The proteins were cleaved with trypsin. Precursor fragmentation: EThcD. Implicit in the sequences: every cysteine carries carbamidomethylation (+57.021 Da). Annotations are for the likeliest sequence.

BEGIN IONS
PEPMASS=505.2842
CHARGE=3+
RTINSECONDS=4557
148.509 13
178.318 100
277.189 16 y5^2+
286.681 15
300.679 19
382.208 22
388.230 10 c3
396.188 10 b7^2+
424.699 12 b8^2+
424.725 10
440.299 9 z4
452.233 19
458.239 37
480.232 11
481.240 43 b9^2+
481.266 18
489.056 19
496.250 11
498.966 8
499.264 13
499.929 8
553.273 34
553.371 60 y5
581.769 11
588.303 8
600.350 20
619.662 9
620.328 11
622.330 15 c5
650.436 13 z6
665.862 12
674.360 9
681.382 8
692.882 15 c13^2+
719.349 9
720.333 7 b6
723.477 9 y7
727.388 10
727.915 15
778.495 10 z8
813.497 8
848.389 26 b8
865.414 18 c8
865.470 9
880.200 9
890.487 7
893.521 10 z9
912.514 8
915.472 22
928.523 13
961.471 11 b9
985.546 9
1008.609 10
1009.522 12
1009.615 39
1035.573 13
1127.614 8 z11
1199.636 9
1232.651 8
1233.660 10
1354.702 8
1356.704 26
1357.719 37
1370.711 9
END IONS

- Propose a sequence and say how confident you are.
  RDVAYDAGLPVPLK (firm)

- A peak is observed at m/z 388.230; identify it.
  The signal at m/z 388.230 corresponds to c3, namely the first 3 residues (RDV), charge 1+.

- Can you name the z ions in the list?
  z4, z6, z8, z9 and z11.